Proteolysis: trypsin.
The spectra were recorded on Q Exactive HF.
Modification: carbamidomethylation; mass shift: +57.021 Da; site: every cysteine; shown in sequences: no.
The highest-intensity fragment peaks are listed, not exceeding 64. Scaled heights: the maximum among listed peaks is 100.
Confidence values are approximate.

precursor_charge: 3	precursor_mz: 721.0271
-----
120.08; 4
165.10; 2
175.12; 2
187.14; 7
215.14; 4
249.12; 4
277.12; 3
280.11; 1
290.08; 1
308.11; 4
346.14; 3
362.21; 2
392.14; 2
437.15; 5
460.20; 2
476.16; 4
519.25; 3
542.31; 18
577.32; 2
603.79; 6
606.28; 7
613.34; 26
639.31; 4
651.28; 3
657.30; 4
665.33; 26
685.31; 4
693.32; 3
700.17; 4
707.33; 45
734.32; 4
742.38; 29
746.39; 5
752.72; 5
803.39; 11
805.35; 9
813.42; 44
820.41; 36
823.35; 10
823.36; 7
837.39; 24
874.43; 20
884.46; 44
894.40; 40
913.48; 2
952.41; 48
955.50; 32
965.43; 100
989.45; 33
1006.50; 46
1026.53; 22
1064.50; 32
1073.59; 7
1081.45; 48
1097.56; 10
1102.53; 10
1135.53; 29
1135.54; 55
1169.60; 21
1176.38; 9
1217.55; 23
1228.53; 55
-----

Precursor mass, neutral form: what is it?
2160.059 Da; that is (m/z − 1.00728) times 3.

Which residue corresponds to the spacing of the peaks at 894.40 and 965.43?
The observed gap, 71.03, agrees with the residue mass of alanine (A), 71.04.

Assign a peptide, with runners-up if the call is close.
HPESEATAAAVAAAAAEAPAAGAR - 0.99

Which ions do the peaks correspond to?
175.12 → y1
542.31 → y6
613.34 → y7
742.38 → y8
813.42 → y9
884.46 → y10
955.50 → y11
1026.53 → y12
823.36 → b8
894.40 → b9
965.43 → b10
1064.50 → b11
1135.54 → b12
603.79 → b13++
639.31 → b14++
805.35 → b8-H2O
Probable second peptide in the scan: FCEWITSTENR/2 at m/z 721.82, with b2 308.11, b3 437.15, y5 606.28, y6 707.33, y7 820.41, y8 1006.50